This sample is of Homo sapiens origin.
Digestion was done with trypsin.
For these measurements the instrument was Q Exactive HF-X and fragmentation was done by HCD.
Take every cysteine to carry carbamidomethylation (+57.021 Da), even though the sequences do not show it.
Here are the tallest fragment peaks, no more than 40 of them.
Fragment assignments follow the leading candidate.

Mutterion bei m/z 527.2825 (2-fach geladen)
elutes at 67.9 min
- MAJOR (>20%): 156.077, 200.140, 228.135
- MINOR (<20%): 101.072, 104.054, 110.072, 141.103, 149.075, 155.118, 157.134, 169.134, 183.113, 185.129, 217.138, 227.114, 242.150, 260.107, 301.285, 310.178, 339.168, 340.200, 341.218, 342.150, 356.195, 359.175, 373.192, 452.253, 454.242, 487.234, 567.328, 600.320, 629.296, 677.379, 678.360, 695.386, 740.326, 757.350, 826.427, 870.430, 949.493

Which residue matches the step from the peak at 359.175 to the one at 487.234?
The step is 128.059; glutamine (Q) has residue mass 128.059 and matches it.

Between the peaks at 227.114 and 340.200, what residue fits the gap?
For a gap of 113.086, the match is leucine or isoleucine (L/I), with residue mass 113.084.

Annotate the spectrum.
101.072,immonium Q
104.054,immonium M
110.072,immonium H
156.077,y1
157.134,int. LA-CO
185.129,int. LA
200.140,a2
227.114,y2
228.135,b2
242.150,int. QL
260.107,int. MQ
340.200,y3
341.218,int. LNL
342.150,b3-NH3
356.195,int. QLN
359.175,b3
373.192,int. LMQ
454.242,y4
487.234,b4
567.328,y5
600.320,b5
678.360,y6-NH3
695.386,y6
826.427,y7

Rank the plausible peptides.
1. NLMQLNLAH | 99%

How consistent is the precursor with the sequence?
Expected m/z 527.2791; deviation +6.4 ppm.

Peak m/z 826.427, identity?
m/z 826.427 is labelled y7, which refers to the last 7 residues (MQLNLAH), charge 1+.